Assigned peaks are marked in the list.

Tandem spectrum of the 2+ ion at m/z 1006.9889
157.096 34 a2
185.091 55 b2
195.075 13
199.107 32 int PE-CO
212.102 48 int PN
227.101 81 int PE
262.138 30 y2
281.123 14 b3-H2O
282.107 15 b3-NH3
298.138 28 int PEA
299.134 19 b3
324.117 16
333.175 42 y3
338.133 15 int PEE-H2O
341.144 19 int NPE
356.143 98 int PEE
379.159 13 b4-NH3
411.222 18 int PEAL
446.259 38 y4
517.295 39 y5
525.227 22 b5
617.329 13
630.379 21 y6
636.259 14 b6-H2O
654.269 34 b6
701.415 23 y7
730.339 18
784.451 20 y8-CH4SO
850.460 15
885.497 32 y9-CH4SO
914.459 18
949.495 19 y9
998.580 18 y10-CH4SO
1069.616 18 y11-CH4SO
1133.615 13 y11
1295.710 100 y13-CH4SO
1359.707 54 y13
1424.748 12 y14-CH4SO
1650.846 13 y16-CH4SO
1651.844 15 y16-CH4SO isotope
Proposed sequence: SPNPEEPEALTM[Oxidation]ALALADK
Confidence: confident
Modifications: oxidation on M12
Share of listed intensity explained: 92%
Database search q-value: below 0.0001
Protein match: Phosphoglucomutase/phosphomannomutase alpha/beta/alpha domain I (Fjoh_0112, A5FNR5)
Protein positions: 273-291
Taxon: Flavobacterium johnsoniae
Measured neutral mass: 2011.963 Da

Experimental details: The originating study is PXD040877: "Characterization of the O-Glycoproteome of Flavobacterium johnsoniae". The specimen is from Flavobacterium johnsoniae UW101. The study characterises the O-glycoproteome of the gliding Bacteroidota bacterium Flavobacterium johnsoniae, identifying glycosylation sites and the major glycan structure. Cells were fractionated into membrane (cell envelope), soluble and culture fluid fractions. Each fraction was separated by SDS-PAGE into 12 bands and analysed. Sample conditions: strain: UW101; material: soluble fraction; extract: SDS-PAGE gel bands, trypsin digest. The protease here was trypsin. The mass spectrometer was Orbitrap Fusion Lumos.